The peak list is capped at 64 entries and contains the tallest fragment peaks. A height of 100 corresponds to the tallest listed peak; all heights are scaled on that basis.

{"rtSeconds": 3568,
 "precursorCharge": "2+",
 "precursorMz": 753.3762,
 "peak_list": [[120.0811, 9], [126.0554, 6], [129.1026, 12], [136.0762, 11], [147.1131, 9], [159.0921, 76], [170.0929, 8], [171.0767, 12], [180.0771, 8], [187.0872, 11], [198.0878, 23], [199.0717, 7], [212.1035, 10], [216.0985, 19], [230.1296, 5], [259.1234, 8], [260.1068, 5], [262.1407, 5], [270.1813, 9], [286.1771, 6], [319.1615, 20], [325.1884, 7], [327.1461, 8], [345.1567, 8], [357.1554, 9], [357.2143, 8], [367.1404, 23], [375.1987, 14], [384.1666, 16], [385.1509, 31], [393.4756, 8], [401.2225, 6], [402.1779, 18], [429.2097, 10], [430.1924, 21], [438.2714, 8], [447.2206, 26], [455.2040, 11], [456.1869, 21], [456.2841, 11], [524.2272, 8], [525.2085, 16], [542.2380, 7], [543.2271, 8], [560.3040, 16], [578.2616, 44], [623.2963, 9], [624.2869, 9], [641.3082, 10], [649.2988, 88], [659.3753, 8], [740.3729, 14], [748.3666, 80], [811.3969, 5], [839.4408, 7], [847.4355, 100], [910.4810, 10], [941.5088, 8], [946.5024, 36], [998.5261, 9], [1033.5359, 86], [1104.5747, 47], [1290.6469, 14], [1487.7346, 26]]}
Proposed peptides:
#1 QSWASVVVAMQGDK	very high
Mass error: +2.3 ppm
Matched intensity: 76%
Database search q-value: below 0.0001
Protein match: FMN-binding protein (FUT82_10680, A0A0B7GSV5)
Neutral mass: 1504.738 Da
Residues the ladder does not order: Q1-S2
What each peak is: 847.4355 [y8] | 649.2988 [y6] | 1033.5359 [y10] | 748.3666 [y7] | 159.0921 [imm W] | 1104.5747 [y11] | 578.2616 [y5] | 946.5024 [y9] | 385.1509 [b3-NH3] | 447.2206 [y4] | 198.0878 [b2-H2O] | 430.1924 [y4-NH3] | 456.1869 [b4-NH3] | 319.1615 [y3] | 216.0985 [b2] | 402.1779 [b3] | 384.1666 [b3-H2O] | 740.3729 [b7-H2O] | 1290.6469 [y12] | 129.1026 [y1-H2O] | 455.2040 [b4-H2O] | 641.3082 [b6-H2O] | 429.2097 [y4-H2O] | 910.4810 [b9-H2O] | 147.1131 [y1] | 270.1813 [VVA internal] | 357.2143 [ASVV internal] | 345.1567 [SWA internal] | 327.1461 [SWA-H2O internal] | 839.4408 [b8-H2O] | 199.0717 [b2-NH3] | 542.2380 [b5-H2O] | 401.2225 [VVAM internal] | 286.1771 [SVV internal] | 260.1068 [MQ internal] | 262.1407 [y2]

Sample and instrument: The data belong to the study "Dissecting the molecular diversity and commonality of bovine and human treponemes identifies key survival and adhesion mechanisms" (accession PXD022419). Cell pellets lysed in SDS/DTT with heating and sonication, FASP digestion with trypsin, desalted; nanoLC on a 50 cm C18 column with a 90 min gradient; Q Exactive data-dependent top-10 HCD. Sample details: organism: Treponema phagedenis; material: cell pellet. Digested with trypsin. The data come from Q Exactive.